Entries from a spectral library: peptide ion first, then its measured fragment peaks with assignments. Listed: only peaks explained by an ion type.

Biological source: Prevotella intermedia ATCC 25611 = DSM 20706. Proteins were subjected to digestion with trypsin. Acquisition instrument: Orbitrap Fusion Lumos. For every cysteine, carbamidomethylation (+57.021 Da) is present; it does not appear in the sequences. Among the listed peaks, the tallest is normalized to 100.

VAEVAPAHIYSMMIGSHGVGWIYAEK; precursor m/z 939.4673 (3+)
-----
(110.071, 36) imm H
(129.102, 55) y1-H2O
(130.086, 16) y1-NH3
(136.075, 55) imm Y
(143.117, 20) a2
(147.113, 31) y1
(171.113, 58) b2
(201.087, 21) internal AE
(229.118, 12) internal EV
(258.145, 17) y2-H2O
(272.161, 11) a3
(276.155, 20) y2
(300.155, 100) b3
(306.156, 22) internal PAH
(347.192, 19) y3
(371.193, 35) internal AEVA
(371.229, 13) a4
(399.224, 22) b4
(419.241, 17) internal PAHI
(470.261, 14) b5
(510.257, 36) y4
(580.296, 11) y10²⁺
(580.802, 14) y10²⁺ iso1
(708.865, 11) y13²⁺
(866.441, 33) y7
(964.953, 18) y17²⁺
(965.456, 28) y17²⁺ iso1
(1004.492, 11) b20²⁺
(1021.493, 13) y18²⁺
(1022.522, 32) y9
(1159.583, 24) y10
(1174.070, 40) y21²⁺
(1174.572, 89) y21²⁺ iso1
(1269.627, 13) b12
(1303.640, 38) y12
(1400.667, 23) b13
(1416.729, 13) y13
(1417.738, 15) y13 iso1
(1765.823, 11) y16
(1928.907, 14) y17
(1929.897, 19) y17 iso1
-----
Conf.: 99%